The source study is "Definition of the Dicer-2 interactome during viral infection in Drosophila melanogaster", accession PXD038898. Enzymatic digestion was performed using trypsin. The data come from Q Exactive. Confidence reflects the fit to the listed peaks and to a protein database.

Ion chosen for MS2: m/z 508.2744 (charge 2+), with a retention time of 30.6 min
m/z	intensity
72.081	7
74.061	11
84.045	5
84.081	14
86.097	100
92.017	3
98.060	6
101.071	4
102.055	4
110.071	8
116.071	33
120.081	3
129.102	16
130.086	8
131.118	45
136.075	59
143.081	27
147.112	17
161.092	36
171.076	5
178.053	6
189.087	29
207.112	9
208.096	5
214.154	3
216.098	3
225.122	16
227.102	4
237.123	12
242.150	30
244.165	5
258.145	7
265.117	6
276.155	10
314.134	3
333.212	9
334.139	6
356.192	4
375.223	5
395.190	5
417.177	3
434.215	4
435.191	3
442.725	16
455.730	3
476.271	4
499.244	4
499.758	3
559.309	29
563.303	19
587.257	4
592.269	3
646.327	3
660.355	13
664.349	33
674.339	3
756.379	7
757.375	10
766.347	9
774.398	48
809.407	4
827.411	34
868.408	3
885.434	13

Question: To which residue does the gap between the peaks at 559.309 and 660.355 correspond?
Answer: Delta = 101.046; match: threonine (T) (residue mass 101.048).

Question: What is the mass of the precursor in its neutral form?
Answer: The m/z less the proton mass (1.00728), all multiplied by 2, is 1014.534 Da.

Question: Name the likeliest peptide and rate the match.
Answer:
#1 LQNTPESVK	very strong, 99%

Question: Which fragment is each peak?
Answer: imm. L/I at 86.10, y_7 at 774.40, b_2 at 242.15, y_5 at 559.31, y_1 at 147.11, b_2-NH3 at 225.12, y_8-H2O²⁺ at 442.73, y_1-H2O at 129.10, imm. K-NH3 at 84.08, y_8-NH3 at 885.43, y_6 at 660.36, imm. T at 74.06, y_7-NH3 at 757.38, y_3 at 333.21, y_1-NH3 at 130.09, y_7-H2O at 756.38, imm. V at 72.08, imm. E-H2O at 84.05, b_3 at 356.19, imm. E at 102.06, imm. Q at 101.07, a_2 at 214.15, precursor-NH3²⁺ at 499.76, PES internal at 314.13
Probably co-isolated: STYTSTVEK/2 at m/z 508.25, with b_2 at 189.09, y_2 at 276.16, y_3 at 375.22, y_4 at 476.27, y_5 at 563.30, y_6 at 664.35, y_7 at 827.41